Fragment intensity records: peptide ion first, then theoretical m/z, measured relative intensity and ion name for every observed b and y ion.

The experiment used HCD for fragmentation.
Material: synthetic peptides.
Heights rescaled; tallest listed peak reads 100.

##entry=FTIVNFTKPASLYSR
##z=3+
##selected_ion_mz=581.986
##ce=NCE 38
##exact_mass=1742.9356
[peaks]
175.119 18% (y1),
249.123 16% (b2),
262.151 3% (y2),
397.214 3% (y7^2+),
425.214 5% (y3),
461.261 6% (y8^2+),
538.298 4% (y4),
585.319 2% (y10^2+),
625.330 7% (y5),
642.341 6% (y11^2+),
691.875 5% (y12^2+),
696.367 6% (y6),
793.420 100% (y7),
921.515 13% (y8),
1022.563 17% (y9),
1169.631 5% (y10),
1283.674 6% (y11)

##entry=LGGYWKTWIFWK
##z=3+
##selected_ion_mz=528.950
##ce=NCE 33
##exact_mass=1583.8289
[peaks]
147.113 28% (y1),
171.113 22% (b2),
228.134 8% (b3),
333.192 40% (y2),
480.261 30% (y3),
504.787 6% (y7^2+),
577.277 2% (b5),
593.345 15% (y4),
597.827 16% (y8^2+),
679.358 7% (y9^2+),
707.869 24% (y10^2+),
736.380 100% (y11^2+),
779.424 14% (y5),
806.420 3% (b7),
880.472 40% (y6),
992.499 12% (b8),
1008.567 25% (y7),
1194.646 9% (y8)

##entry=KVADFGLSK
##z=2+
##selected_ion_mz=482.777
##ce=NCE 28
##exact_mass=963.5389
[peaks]
147.113 12% (y1),
228.171 10% (b2),
234.145 24% (y2),
299.208 2% (b3),
309.666 1% (b6^2+),
347.229 4% (y3),
404.250 8% (y4),
409.724 1% (b8^2+),
414.235 9% (b4),
418.729 1% (y8^2+),
551.319 33% (y5),
561.303 1% (b5),
618.325 4% (b6),
666.346 12% (y6),
731.409 9% (b7),
737.383 100% (y7),
818.441 7% (b8),
836.451 59% (y8)

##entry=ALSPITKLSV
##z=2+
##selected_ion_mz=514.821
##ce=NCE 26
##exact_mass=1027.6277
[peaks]
118.086 5% (y1),
185.128 43% (b2),
205.118 10% (y2),
272.160 27% (b3),
318.202 1% (y3),
330.718 3% (y6^2+),
379.245 100% (y7^2+),
412.766 1% (b8^2+),
422.761 89% (y8^2+),
446.297 5% (y4),
456.282 1% (b9^2+),
479.303 1% (y9^2+),
482.297 1% (b5),
547.345 19% (y5),
583.345 1% (b6),
660.429 12% (y6),
711.440 1% (b7),
757.482 43% (y7),
824.524 5% (b8),
844.514 26% (y8),
911.556 3% (b9),
957.598 1% (y9)

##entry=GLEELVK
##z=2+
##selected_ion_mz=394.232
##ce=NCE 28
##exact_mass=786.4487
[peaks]
147.113 15% (y1),
171.113 23% (b2),
246.181 15% (y2),
300.155 1% (b3),
359.265 9% (y3),
365.721 5% (y6^2+),
429.198 1% (b4),
488.308 17% (y4),
542.282 1% (b5),
617.350 100% (y5),
641.350 1% (b6),
730.435 1% (y6)

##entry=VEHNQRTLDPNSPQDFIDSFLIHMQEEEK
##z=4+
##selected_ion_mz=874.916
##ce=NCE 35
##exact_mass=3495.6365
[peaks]
147.113 30% (y1),
229.118 26% (b2),
276.155 15% (y2),
366.177 22% (b3),
405.198 13% (y3),
433.217 45% (b7^2+),
465.703 25% (y7^2+),
480.220 5% (b4),
534.241 13% (y4),
547.273 49% (b9^2+),
652.821 18% (b11^2+),
662.299 22% (y5),
670.316 5% (y16^3+),
695.837 6% (y11^2+),
696.337 26% (b12^2+),
753.351 7% (y12^2+),
764.380 6% (b6),
793.340 46% (y6),
809.893 6% (y13^2+),
865.427 38% (b7),
866.406 32% (b15^2+),
883.427 7% (y14^2+),
930.399 52% (y7),
939.940 9% (b16^2+),
940.940 9% (y15^2+),
978.512 12% (b8),
1043.483 28% (y8),
1044.496 16% (y26^3+),
1053.496 5% (y17^2+),
1093.538 100% (b9),
1156.567 17% (y9),
1304.634 13% (b11),
1390.667 10% (y11),
1391.666 11% (b12),
1505.694 13% (y12)

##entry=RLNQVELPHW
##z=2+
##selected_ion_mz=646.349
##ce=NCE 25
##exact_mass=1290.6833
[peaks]
205.097 4% (y1),
306.185 1% (b5^2+),
342.156 15% (y2),
370.706 6% (b6^2+),
427.248 8% (b7^2+),
439.209 50% (y3),
475.775 5% (b8^2+),
512.294 2% (b4),
544.304 100% (b9^2+),
552.293 9% (y4),
611.362 5% (b5),
681.336 2% (y5),
740.405 31% (b6),
780.404 1% (y6),
853.489 88% (b7),
950.542 7% (b8),
1087.601 7% (b9),
1135.589 1% (y9)

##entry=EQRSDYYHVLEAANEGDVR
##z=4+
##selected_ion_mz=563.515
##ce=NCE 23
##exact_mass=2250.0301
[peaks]
175.119 7% (y1),
223.622 1% (y4^2+),
274.187 32% (y2),
288.143 2% (y5^2+),
345.164 18% (y6^2+),
380.683 2% (y7^2+),
389.214 15% (y3),
416.201 1% (y8^2+),
431.207 1% (b10^3+),
446.236 66% (y4),
474.221 5% (b11^3+),
497.900 8% (b12^3+),
521.579 3% (b13^3+),
540.231 5% (b8^2+),
559.594 2% (b14^3+),
575.278 30% (y5),
589.765 9% (b9^2+),
602.608 9% (b15^3+),
616.269 3% (b5),
621.615 1% (b16^3+),
646.307 10% (b10^2+),
689.321 23% (y6),
710.828 43% (b11^2+),
736.860 1% (y13^2+),
746.347 100% (b12^2+),
760.358 1% (y7),
781.865 68% (b13^2+),
831.396 1% (y8),
838.887 34% (b14^2+),
942.395 1% (b7),
1079.454 1% (b8),
1178.522 1% (b9)

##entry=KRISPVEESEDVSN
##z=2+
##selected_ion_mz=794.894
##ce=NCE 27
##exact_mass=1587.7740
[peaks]
133.061 11% (y1),
220.093 35% (y2),
285.203 2% (b2),
319.161 7% (y3),
398.287 2% (b3),
434.188 2% (y4),
470.267 4% (b8^2+),
485.319 7% (b4),
513.783 2% (b9^2+),
563.231 2% (y5),
578.304 8% (b10^2+),
635.817 100% (b11^2+),
650.263 4% (y6),
681.441 12% (b6),
685.352 78% (b12^2+),
728.868 54% (b13^2+),
730.847 2% (y13^2+),
810.483 15% (b7),
908.348 2% (y8),
939.526 13% (b8),
1026.558 4% (b9),
1104.469 2% (y10),
1155.600 8% (b10),
1270.627 17% (b11),
1369.696 14% (b12)

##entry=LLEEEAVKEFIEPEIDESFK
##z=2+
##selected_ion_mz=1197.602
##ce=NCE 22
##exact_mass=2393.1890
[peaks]
294.181 4% (y2),
381.213 10% (y3),
510.256 23% (y4),
614.303 7% (b5),
625.283 12% (y5),
685.340 15% (b6),
738.367 10% (y6),
784.409 39% (b7),
890.954 6% (y15^2+),
912.504 11% (b8),
955.475 10% (y16^2+),
964.462 100% (y8),
1019.996 12% (y17^2+),
1041.546 28% (b9),
1084.518 8% (y18^2+),
1093.505 58% (y9),
1124.549 6% (b19^2+),
1188.615 61% (b10),
1206.589 21% (y10),
1301.699 40% (b11),
1353.657 28% (y11),
1430.741 64% (b12),
1482.700 30% (y12),
1610.795 28% (y13),
1769.921 4% (b15),
1780.900 5% (y15),
1884.948 11% (b16)

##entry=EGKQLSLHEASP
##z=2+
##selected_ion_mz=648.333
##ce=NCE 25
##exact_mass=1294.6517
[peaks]
116.071 21% (y1),
203.103 22% (y2),
315.166 4% (b3),
511.767 5% (b9^2+),
540.241 10% (y5),
547.285 21% (b10^2+),
555.301 3% (y10^2+),
556.309 5% (b5),
583.812 5% (y11^2+),
590.801 100% (b11^2+),
740.357 5% (y7),
853.441 3% (y8),
893.484 4% (b8),
981.500 4% (y9),
1093.564 14% (b10),
1180.596 10% (b11)